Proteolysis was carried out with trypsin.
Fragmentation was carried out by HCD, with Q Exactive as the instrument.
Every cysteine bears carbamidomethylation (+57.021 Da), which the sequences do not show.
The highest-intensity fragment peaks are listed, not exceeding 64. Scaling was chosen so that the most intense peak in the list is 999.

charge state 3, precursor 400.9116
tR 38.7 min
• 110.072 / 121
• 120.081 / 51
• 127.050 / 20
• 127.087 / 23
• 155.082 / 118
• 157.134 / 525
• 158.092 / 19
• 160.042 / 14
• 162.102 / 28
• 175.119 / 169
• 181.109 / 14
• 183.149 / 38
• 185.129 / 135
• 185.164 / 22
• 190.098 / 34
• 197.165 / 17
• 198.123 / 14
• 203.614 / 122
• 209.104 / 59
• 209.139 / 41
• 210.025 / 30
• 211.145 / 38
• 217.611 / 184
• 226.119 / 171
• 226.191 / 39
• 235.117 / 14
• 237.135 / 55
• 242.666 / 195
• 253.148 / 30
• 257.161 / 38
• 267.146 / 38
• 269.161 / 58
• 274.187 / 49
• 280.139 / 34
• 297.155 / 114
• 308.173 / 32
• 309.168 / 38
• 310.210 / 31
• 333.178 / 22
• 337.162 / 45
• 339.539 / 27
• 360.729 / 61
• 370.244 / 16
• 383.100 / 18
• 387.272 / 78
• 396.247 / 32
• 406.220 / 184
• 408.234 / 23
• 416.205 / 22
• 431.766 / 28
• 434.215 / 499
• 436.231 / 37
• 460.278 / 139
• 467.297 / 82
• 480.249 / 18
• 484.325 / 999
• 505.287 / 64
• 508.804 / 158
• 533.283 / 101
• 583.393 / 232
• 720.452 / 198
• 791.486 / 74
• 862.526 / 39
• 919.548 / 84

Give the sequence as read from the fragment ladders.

From precursor m/z 400.9116 and charge 3+, the neutral mass comes to 1199.713 Da.

y series, read from the C-terminus, starting from water plus a proton (19.018):
y1 175.119: +156.101 = R
y2 274.187: +99.068 = V
y3 387.272: +113.085 = L/I
y4 484.325: +97.053 = P
y5 583.393: +99.068 = V
y6 720.452: +137.059 = H
y7 791.486: +71.034 = A
y8 862.526: +71.040 = A
y9 919.548: +57.022 = G
Intact peptide (MH+) less the final y ion: 281.17 = an open gap

So far the sequence reads <281.17>GAAHVPLVR, with masses in place of the unread parts. Leu and Ile weigh the same, so both are written L.

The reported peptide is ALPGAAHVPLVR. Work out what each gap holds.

ALP weighs 281.174, for the gap of 281.17.
Whole peptide: calculated 1199.714 Da, measured 1199.713.

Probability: 99%
Identified fragments: 110.072 -> Imm-H; 127.087 -> int(PG-CO); 155.082 -> int(PG); 157.134 -> a2; 158.092 -> y1-NH3; 175.119 -> y1; 181.109 -> int(AH-CO); 183.149 -> int(LP-CO); 185.129 -> b2; 209.104 -> int(AH); 209.139 -> int(HV-CO); 211.145 -> int(LP); 226.119 -> int(PGA); 237.135 -> int(HV); 242.666 -> y4 2+; 257.161 -> y2-NH3; 274.187 -> y2; 280.139 -> int(AAH); 297.155 -> int(PGAA); 308.173 -> int(AHV); 310.210 -> int(VPL); 337.162 -> int(GAAH); 339.539 -> y10 3+; 360.729 -> y6 2+; 370.244 -> y3-NH3; 387.272 -> y3; 396.247 -> y7 2+; 431.766 -> y8 2+; 434.215 -> int(PGAAH); 460.278 -> y9 2+; 467.297 -> y4-NH3; 484.325 -> y4; 508.804 -> y10 2+; 533.283 -> int(PGAAHV); 583.393 -> y5; 720.452 -> y6; 791.486 -> y7; 862.526 -> y8; 919.548 -> y9